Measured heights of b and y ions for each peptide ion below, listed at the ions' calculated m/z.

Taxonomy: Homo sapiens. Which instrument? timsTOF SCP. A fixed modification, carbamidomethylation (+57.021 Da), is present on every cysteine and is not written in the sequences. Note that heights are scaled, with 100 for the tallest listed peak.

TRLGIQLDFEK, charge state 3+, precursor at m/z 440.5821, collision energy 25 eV
258.156	64	b(2)
335.206	100	b(6)++
371.240	37	b(3)
423.224	63	y(3)
428.262	53	b(4)
475.253	58	y(8)++
538.251	35	y(4)
541.346	48	b(5)
651.335	52	y(5)
669.404	62	b(6)
779.393	73	y(6)
897.515	75	b(8)

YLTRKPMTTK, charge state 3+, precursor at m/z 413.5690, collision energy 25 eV
349.208	26	y(3)
378.202	61	b(3)
481.776	51	y(8)++
538.318	100	y(9)++
577.301	57	y(5)

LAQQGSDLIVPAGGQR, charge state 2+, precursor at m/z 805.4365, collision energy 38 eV
313.187	45	b(3)
417.220	31	y(4)
441.246	29	b(4)
498.267	38	b(5)
585.299	52	b(6)
585.310	100	y(6)
684.379	99	y(7)
797.463	31	y(8)
813.410	73	b(8)
910.547	43	y(9)
926.494	26	b(9)
1025.563	32	b(10)
1025.574	39	y(10)
1169.627	20	y(12)
1297.686	26	y(13)

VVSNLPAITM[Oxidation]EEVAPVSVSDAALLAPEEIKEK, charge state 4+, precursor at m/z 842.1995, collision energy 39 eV
400.219	71	b(4)
404.250	59	y(3)
513.303	82	b(5)
610.356	7	b(6)
794.477	63	b(8)
850.459	94	y(16)++
872.472	100	y(7)
948.520	70	y(18)++
1033.573	77	y(20)++
1056.594	47	y(9)